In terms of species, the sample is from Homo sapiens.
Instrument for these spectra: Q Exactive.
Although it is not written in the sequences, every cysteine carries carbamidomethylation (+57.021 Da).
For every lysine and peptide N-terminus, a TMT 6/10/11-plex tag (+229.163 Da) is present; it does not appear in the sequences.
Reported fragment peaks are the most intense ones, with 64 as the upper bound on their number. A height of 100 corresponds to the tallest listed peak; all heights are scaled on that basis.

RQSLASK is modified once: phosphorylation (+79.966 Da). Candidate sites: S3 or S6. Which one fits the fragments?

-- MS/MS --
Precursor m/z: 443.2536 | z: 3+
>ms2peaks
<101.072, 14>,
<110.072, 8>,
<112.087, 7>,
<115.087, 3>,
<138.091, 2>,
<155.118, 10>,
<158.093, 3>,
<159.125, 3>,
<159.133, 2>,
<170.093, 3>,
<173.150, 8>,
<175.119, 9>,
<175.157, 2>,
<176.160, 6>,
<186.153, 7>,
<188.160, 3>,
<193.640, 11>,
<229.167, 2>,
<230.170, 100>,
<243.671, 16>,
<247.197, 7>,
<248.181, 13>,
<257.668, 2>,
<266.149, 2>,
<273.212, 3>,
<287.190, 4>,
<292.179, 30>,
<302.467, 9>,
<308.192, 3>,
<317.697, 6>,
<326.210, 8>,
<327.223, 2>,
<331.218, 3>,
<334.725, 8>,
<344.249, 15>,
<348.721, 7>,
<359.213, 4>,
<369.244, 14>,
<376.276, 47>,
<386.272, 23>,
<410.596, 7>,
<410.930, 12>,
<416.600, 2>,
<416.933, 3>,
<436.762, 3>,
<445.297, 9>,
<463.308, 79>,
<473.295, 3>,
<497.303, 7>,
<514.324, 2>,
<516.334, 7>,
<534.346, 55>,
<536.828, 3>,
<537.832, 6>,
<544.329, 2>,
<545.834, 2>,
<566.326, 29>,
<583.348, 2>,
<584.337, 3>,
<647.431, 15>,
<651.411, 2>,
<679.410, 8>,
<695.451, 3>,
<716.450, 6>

Ion(s) y2 at 463.308, y3 at 534.346 and y4 at 647.431: match for S3, no match for S6. RQS(ph)LASK, modified at S3.

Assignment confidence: confident
Annotated peaks:
imm. Q 101.072
imm. R-NH3 112.087
b1^2 193.640
whole tag 230.170
b2^2 257.668
b3-H3PO4^2 292.179
b4-H3PO4^2 348.721
y1 376.276
b1 386.272
parent-H3PO4^3 410.596
y2-H2O 445.297
y2 463.308
b2-NH3 497.303
y3-H2O 516.334
y3 534.346
b3-H3PO4 583.348
y4 647.431
y5-H3PO4 716.450